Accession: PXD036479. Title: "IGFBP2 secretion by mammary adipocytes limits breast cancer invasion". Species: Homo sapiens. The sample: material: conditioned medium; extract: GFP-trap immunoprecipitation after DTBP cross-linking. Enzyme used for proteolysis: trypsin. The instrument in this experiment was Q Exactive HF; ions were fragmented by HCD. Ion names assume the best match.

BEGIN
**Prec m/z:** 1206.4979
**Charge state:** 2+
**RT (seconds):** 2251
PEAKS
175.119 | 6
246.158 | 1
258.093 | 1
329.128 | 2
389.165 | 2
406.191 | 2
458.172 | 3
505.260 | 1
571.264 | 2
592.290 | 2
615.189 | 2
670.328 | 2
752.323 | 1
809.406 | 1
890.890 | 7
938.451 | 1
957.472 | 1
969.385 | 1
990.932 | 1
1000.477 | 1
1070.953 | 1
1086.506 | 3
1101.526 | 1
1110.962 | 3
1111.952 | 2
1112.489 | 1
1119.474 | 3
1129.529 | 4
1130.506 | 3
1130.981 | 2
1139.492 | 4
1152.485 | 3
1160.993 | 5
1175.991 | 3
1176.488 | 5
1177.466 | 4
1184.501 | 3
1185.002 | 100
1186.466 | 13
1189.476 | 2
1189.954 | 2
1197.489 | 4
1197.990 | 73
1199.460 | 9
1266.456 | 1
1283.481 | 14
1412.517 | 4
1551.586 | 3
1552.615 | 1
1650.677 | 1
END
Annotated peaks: {"y1+ +R": 175.119, "y2+ +A": 246.158, "y3+ +C(+57.02)": 406.191, "y4+ +V": 505.260, "y5+ +S": 592.290, "y6+ +C(+57.02)": 752.323, "y8+ +GC(+57.02)": 969.385, "y11+ +PGC(+57.02)": 1283.481, "y12+ +E": 1412.517, "y15++ +LVR": 890.890, "y17++ +AE": 990.932, "y18++ +C(+57.02)": 1070.953, "y19++ +P": 1119.474, "b8+": 1000.477, "b9+ +E": 1129.529, "y3-NH3+": 389.165, "y11-NH3+": 1266.456, "y13-NH3+": 1551.586, "y14-NH3+": 1650.677, "y19-NH3++": 1110.962, "b9-NH3+": 1112.489, "a9+": 1101.526, "prec-H2O++": 1197.489, "prec-NH3++": 1197.990, "internal PC(+57.02)": 258.093, "internal PC(+57.02)A": 329.128, "internal PC(+57.02)AE": 458.172, "internal PC(+57.02)AELV": 670.328}
Leading candidate: (+43.01)-MPC(+57.02)AELVREPGC(+57.02)GC(+57.02)C(+57.02)SVC(+57.02)AR
Chance of being right: 85%
Mods: carbamylation on the N-terminus, carbamidomethylation on C3, carbamidomethylation on C12, carbamidomethylation on C14, carbamidomethylation on C15 and carbamidomethylation on C18; Formula: C92H154N32O32S6; Theoretical neutral mass: 2410.9731 Da; Mass error: +3.4 ppm; Backbone bonds with an ion: 13 of 19; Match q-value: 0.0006; From protein: Insulin-like growth factor-binding protein 2 (IGFBP2, P18065); Position in protein: 73-92; Organism: Homo sapiens; Precursor neutral mass: 2410.981 Da; Residues the ladder does not order: A4-E5, L6-R8, P10-C12, G13-C14